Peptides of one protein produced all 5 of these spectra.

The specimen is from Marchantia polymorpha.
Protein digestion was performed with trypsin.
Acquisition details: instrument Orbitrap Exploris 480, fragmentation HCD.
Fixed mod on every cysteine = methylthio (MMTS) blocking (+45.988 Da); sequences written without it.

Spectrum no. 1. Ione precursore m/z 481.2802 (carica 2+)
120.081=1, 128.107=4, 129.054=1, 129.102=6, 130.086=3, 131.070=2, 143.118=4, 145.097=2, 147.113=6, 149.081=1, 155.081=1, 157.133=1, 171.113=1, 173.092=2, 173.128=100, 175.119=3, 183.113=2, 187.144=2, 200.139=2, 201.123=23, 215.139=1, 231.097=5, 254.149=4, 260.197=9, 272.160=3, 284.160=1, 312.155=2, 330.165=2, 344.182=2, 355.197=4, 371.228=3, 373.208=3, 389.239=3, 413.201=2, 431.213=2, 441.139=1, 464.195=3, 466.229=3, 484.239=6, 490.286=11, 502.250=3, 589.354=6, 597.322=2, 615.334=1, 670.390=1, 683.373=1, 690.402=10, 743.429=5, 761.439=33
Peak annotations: y1-H2O+ 129.102, y1-NH3+ 130.086, AT-CO internal 145.097, y1+ 147.113, AT-H2O internal 155.081, AT internal 173.092, a2+ 173.128, b2-H2O+ 183.113, b2+ 201.123, TE internal 231.097, b3-H2O+ 254.149, y2+ 260.197, b3+ 272.160, VTE-H2O internal 312.155, VTE internal 330.165, TEL internal 344.182, b4-H2O+ 355.197, y3-H2O+ 371.228, b4+ 373.208, y3+ 389.239, TVTE internal 431.213, y4+ 490.286, y5+ 589.354, y6+ 690.402, y7-H2O+ 743.429, y7+ 761.439
Ranking:
* SIATVTELK, probability 99%

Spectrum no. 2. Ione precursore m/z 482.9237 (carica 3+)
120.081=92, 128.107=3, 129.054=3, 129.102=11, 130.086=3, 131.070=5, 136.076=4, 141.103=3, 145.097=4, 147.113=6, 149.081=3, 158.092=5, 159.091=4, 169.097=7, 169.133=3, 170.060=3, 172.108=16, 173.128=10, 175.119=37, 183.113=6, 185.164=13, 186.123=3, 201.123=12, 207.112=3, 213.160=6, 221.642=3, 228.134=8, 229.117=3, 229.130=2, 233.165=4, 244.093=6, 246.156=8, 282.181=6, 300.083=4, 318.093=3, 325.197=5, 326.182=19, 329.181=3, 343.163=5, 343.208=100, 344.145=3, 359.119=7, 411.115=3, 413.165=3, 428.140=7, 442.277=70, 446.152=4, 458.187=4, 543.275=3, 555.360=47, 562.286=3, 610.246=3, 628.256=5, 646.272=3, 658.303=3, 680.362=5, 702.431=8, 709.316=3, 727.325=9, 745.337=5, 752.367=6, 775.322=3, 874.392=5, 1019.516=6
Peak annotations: imm F 120.081, PA-CO internal 141.103, y1-NH3+ 158.092, PA internal 169.097, y3++ 172.108, a2+ 173.128, y1+ 175.119, b2-H2O+ 183.113, IV-CO internal 185.164, b2+ 201.123, IV internal 213.160, y4++ 221.642, VQ internal 228.134, y2-NH3+ 229.130, QD internal 244.093, y2+ 246.156, b3-H2O+ 282.181, DDS-H2O internal 300.083, DDS internal 318.093, y3-H2O+ 325.197, y3-NH3+ 326.182, TVQ internal 329.181, VQD internal 343.163, y3+ 343.208, QDD internal 359.119, y4+ 442.277, QDDS internal 446.152, VQDD internal 458.187, b5+ 543.275, y5+ 555.360, b6+ 658.303, y6+ 702.431, b7-H2O+ 727.325, b7+ 745.337, b8-H2O+ 874.392, y9+ 1019.516
Ranking:
* VTVQDDSFIVPAR, probability 99%

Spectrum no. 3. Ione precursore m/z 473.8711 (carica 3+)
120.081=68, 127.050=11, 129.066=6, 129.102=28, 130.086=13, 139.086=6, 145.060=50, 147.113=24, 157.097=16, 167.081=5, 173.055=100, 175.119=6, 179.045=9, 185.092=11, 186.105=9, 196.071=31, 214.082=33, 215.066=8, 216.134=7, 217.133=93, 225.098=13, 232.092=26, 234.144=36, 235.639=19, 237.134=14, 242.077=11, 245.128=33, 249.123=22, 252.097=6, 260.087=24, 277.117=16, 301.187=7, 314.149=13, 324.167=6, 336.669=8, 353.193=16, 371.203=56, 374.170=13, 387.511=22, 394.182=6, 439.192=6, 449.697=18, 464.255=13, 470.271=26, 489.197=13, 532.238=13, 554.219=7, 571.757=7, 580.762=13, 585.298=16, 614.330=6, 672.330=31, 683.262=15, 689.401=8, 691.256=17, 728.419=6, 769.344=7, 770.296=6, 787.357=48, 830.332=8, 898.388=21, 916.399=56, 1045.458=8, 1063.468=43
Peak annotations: imm F 120.081, y1-H2O+ 129.102, y1-NH3+ 130.086, a2+ 145.060, y1+ 147.113, SP-CO internal 157.097, SP-H2O internal 167.081, b2+ 173.055, SP internal 185.092, y3++ 186.105, y2-H2O+ 216.134, PF-CO internal 217.133, HS internal 225.098, a3+ 232.092, y2+ 234.144, y4++ 235.639, VH internal 237.134, b3-H2O+ 242.077, PF internal 245.128, FE-CO internal 249.123, b3+ 260.087, FE internal 277.117, VHS internal 324.167, y6++ 336.669, y3-H2O+ 353.193, y3+ 371.203, PFE internal 374.170, y10+++ 387.511, y7++ 394.182, SDVH internal 439.192, y8-H2O++ 449.697, y4+ 470.271, PFED internal 489.197, y9++ 532.238, y10-H2O++ 571.757, y10++ 580.762, y5+ 585.298, y6+ 672.330, PFEDSD internal 691.256, y7-H2O+ 769.344, y7+ 787.357, y8-H2O+ 898.388, y8+ 916.399, y9-H2O+ 1045.458, y9+ 1063.468
Ranking:
* DGSPFEDSDVHSK, probability 99%

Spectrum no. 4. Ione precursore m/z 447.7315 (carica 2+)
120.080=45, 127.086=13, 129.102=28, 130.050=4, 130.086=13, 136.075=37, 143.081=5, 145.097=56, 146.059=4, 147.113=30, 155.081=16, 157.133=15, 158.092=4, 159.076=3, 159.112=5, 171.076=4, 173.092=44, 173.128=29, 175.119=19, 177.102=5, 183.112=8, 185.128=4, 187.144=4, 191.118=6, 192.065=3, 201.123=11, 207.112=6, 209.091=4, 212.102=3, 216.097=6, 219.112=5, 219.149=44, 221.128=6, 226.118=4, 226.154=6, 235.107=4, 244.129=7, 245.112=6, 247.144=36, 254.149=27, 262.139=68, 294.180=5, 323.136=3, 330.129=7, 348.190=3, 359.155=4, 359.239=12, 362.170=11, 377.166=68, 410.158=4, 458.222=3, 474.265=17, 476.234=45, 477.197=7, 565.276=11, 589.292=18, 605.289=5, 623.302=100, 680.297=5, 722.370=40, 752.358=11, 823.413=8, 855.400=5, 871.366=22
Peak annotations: imm F 120.080, y1-H2O+ 129.102, y1-NH3+ 130.086, a2+ 145.097, y1+ 147.113, b2-H2O+ 155.081, b2+ 173.092, TV-CO internal 173.128, TV-H2O internal 183.112, TV internal 201.123, VF-CO internal 219.149, y2-H2O+ 244.129, y2-NH3+ 245.112, VF internal 247.144, b3-H2O+ 254.149, y2+ 262.139, VDD internal 330.129, TVF internal 348.190, y3-H2O+ 359.155, FVD internal 362.170, y3+ 377.166, y4-H2O+ 458.222, y4+ 476.234, FVDD internal 477.197, y5-H2O+ 605.289, y5+ 623.302, y6+ 722.370, y7+ 823.413
Ranking:
* ATVFVDDK, probability 99%

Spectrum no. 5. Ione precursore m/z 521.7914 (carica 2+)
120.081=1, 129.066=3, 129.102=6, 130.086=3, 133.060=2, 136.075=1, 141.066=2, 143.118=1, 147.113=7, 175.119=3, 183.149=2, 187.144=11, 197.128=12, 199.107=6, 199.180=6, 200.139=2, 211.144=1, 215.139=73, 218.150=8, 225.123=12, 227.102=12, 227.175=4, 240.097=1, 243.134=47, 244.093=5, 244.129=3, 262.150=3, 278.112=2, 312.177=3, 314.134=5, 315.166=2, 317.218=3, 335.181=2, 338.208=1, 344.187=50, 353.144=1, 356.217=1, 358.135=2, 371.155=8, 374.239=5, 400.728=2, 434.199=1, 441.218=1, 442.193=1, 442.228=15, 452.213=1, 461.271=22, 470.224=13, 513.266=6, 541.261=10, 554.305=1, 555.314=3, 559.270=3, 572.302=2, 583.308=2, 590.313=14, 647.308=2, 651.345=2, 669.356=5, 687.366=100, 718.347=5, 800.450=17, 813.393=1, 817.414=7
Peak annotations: y1-H2O+ 129.102, y1-NH3+ 130.086, y1+ 147.113, LP-CO internal 183.149, PE-CO internal 199.107, y2-H2O+ 200.139, LP internal 211.144, a2+ 215.139, y2+ 218.150, b2-H2O+ 225.123, PE internal 227.102, b2+ 243.134, SGV internal 244.129, PES internal 314.134, SGVA internal 315.166, y3+ 317.218, y7-H2O++ 335.181, b3-H2O+ 338.208, y7++ 344.187, b3+ 356.217, PESG internal 371.155, y4+ 374.239, y8++ 400.728, y5+ 461.271, PESGV internal 470.224, PESGVA internal 541.261, y6-H2O+ 572.302, y6+ 590.313, y7+ 687.366, y8+ 800.450
Ranking:
* ELLPESGVAK, probability 99%
Further peaks fit a co-eluting peptide: LLVANVGDSR (2+), giving y1+ 175.119, b2+ 227.175, y2+ 262.150, y4+ 434.199, y6+ 647.308, y7+ 718.347, y8+ 817.414

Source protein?
COP1-interacting protein 7 (AXG93_3544s1010, A0A176VPS5).